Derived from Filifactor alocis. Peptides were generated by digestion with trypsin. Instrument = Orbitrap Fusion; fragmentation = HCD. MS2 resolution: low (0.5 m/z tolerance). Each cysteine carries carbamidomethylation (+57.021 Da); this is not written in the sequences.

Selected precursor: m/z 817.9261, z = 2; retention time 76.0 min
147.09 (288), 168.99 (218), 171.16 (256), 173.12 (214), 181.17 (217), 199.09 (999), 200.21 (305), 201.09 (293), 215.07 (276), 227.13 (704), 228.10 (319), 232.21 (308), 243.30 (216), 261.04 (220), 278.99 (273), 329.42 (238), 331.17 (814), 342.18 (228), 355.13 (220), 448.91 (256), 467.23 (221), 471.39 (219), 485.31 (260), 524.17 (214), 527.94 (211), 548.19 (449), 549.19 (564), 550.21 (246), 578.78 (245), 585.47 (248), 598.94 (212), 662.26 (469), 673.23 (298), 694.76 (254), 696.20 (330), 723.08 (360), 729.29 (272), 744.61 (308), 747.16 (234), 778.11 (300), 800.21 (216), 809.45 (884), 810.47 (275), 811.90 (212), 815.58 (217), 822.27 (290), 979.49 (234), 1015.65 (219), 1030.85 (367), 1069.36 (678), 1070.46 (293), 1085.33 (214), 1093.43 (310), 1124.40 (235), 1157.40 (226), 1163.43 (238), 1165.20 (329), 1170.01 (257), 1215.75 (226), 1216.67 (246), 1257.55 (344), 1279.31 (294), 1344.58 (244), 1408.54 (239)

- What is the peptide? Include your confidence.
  {"LIEGENGLFIAM(+15.99)PSK": 0.99}

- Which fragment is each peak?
  147.09 y1, 331.17 y3, 549.19 y5, 662.26 y6, 979.49 y9, 1093.43 y10, 1408.54 y13, 227.13 b2, 524.17 b5-H2O, 199.09 a2, 550.21 y5 isotope

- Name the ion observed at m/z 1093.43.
  Assignment for m/z 1093.43: y10, i.e. the last 10 residues (NGLFIAMPSK), charge 1+.